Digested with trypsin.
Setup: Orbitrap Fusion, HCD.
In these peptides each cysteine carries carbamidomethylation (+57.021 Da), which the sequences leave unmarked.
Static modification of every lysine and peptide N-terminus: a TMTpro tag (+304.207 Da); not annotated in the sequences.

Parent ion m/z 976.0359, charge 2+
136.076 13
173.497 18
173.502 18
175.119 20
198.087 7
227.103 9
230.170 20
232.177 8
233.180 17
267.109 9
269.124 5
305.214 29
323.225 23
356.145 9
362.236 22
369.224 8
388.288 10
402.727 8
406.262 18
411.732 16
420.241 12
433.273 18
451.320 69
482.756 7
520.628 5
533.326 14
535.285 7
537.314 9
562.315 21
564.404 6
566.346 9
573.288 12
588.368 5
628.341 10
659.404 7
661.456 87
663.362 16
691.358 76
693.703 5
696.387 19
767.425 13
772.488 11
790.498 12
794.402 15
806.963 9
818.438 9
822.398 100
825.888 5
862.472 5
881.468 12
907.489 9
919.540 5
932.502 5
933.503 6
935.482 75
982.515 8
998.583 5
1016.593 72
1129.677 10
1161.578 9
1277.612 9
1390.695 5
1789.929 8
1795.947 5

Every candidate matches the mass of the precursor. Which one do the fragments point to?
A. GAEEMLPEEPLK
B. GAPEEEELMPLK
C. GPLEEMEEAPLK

A
Count of matched b and y ions: 14 for A, 5 for B and 4 for C.

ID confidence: secure
Ions assigned: 227.103 (internal-PE), 305.214 (intact tag), 356.145 (internal-PEE), 362.236 (b1), 433.273 (b2), 451.320 (y1), 562.315 (b3), 564.404 (y2), 661.456 (y3), 663.362 (a4), 691.358 (b4), 772.488 (y4-H2O), 790.498 (y4), 794.402 (a5), 822.398 (b5), 907.489 (a6), 919.540 (y5), 935.482 (b6), 998.583 (y6-H2O), 1016.593 (y6), 1129.677 (y7), 1161.578 (b8)